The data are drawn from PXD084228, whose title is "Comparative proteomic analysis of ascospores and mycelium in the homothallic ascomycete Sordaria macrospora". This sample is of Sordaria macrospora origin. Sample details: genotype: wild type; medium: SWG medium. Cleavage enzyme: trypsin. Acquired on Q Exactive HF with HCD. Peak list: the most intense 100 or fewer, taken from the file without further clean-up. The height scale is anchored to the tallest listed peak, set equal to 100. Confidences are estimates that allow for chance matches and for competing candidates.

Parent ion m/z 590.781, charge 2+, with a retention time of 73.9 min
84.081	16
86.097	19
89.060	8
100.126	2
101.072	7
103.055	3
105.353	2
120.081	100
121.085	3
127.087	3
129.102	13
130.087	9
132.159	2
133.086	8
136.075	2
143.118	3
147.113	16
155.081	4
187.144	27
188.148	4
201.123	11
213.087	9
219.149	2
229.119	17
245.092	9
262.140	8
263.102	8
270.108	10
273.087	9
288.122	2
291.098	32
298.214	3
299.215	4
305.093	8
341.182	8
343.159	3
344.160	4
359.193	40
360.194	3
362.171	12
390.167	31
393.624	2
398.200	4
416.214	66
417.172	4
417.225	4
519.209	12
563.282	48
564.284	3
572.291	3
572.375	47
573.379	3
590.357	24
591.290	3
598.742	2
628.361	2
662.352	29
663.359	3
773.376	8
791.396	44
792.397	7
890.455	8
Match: [Formyl]-DFVEVFGPDK
How sure: probable
Elemental formula: C55H77N11O18
Calculated mass: 1179.5448 Da
Intensity explained: 72%
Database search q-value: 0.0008
Organism: Sordaria macrospora
Precursor neutral mass: 1179.547 Da
Order not shown by the fragments: D1-F2
Fragment annotation: immonium K-NH3 (84.08), immonium F (120.08), immonium F M+1 (121.09), internal GP-CO (127.09), y1-H2O (129.10), y1-NH3 (130.09), y1 (147.11), internal GP (155.08), internal VE-CO (201.12), internal PD (213.09), internal VE (229.12), y2 (262.14), a2 (263.10), internal GPD (270.11), b2-H2O (273.09), b2 (291.10), y3-H2O (341.18), y3 (359.19), y3 M+1 (360.19), a3 (362.17), b3 (390.17), y4-H2O (398.20), y4 (416.21), b4 (519.21), y5 (563.28), y5 M+1 (564.28), y6 (662.35), y6 M+1 (663.36), y7 (791.40), y7 M+1 (792.40), y8 (890.46)